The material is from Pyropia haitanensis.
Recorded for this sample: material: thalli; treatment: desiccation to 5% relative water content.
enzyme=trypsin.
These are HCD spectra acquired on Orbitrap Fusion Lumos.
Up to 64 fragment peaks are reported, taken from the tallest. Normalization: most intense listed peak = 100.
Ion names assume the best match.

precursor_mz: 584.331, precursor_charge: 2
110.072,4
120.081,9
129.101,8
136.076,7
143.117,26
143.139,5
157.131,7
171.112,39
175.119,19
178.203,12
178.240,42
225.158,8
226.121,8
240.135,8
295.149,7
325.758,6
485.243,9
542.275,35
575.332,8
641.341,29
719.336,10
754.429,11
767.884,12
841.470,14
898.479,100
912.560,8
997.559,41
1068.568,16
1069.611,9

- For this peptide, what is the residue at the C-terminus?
  R = arginine.

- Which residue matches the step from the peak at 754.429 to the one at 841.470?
  The gap is 87.041, which matches serine (S), residue mass 87.032.

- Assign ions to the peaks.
  175.119 → y1
485.243 → y3
542.275 → y4
641.341 → y5
754.429 → y6
841.470 → y7
898.479 → y8
997.559 → y9
1068.568 → y10
171.112 → b2
143.117 → a2
575.332 → p-H2O++
120.081 → F immonium
136.076 → Y immonium

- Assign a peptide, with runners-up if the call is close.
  {"VAVGSLVGFYR": "99%"}

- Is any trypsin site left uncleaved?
  Missed cleavages: none.

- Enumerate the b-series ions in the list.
  b2.